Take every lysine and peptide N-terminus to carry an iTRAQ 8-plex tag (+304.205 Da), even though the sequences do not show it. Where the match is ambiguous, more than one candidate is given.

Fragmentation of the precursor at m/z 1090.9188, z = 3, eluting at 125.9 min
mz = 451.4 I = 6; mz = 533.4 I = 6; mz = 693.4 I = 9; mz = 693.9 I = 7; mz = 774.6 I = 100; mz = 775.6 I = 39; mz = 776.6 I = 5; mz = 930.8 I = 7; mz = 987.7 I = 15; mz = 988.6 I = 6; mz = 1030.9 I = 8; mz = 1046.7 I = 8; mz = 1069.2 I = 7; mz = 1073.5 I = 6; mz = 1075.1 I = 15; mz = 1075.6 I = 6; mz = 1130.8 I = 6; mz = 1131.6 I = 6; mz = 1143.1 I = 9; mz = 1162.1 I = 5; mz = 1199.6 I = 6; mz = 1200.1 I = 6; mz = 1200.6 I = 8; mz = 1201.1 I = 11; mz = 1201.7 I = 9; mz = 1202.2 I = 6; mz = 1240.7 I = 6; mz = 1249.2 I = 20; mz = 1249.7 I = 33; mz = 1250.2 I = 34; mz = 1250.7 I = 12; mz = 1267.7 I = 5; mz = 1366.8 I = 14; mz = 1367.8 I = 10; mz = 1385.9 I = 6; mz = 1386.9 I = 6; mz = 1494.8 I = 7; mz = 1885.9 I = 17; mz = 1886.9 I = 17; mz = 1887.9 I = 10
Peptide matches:
- VEPYSSTAQVQFDEPEATGGVPILK 0.90
Modifications: only the fixed ones
Elemental formula: C133[13C]14H232N34[15N]2O47
Error: +2.0 ppm
Backbone bonds with an ion: 10 of 24
Organism: Mus musculus
Residues the ladder does not order: V1-E2, P3-Q9, F12-E14, P15-T18, P22-L24
Peak assignments:
mz = 451.4 I = 6 ann = y1+; mz = 533.4 I = 6 ann = b2+; mz = 693.4 I = 9 ann = y11++; mz = 693.9 I = 7 ann = unassigned; mz = 774.6 I = 100 ann = y4+; mz = 775.6 I = 39 ann = y4+ iso1; mz = 776.6 I = 5 ann = unassigned; mz = 930.8 I = 7 ann = y6+; mz = 987.7 I = 15 ann = y7+; mz = 988.6 I = 6 ann = y7+ iso1; mz = 1030.9 I = 8 ann = unassigned; mz = 1046.7 I = 8 ann = unassigned; mz = 1069.2 I = 7 ann = unassigned; mz = 1073.5 I = 6 ann = unassigned; mz = 1075.1 I = 15 ann = unassigned; mz = 1075.6 I = 6 ann = unassigned; mz = 1130.8 I = 6 ann = unassigned; mz = 1131.6 I = 6 ann = unassigned; mz = 1143.1 I = 9 ann = unassigned; mz = 1162.1 I = 5 ann = b19-H2O++; mz = 1199.6 I = 6 ann = b20++; mz = 1200.1 I = 6 ann = unassigned; mz = 1200.6 I = 8 ann = unassigned; mz = 1201.1 I = 11 ann = unassigned; mz = 1201.7 I = 9 ann = unassigned; mz = 1202.2 I = 6 ann = unassigned; mz = 1240.7 I = 6 ann = unassigned; mz = 1249.2 I = 20 ann = b21++; mz = 1249.7 I = 33 ann = unassigned; mz = 1250.2 I = 34 ann = unassigned; mz = 1250.7 I = 12 ann = unassigned; mz = 1267.7 I = 5 ann = b9+; mz = 1366.8 I = 14 ann = b10+; mz = 1367.8 I = 10 ann = b10+ iso1; mz = 1385.9 I = 6 ann = y11+; mz = 1386.9 I = 6 ann = y11+ iso1; mz = 1494.8 I = 7 ann = b11+; mz = 1885.9 I = 17 ann = b14+; mz = 1886.9 I = 17 ann = b14+ iso1; mz = 1887.9 I = 10 ann = unassigned

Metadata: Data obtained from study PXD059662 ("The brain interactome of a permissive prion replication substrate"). Sample from Mus musculus. Proteins were subjected to digestion with trypsin. Instrument: Orbitrap Fusion; fragmentation: CID. Low-resolution MS/MS; allow 0.5 m/z on fragment masses.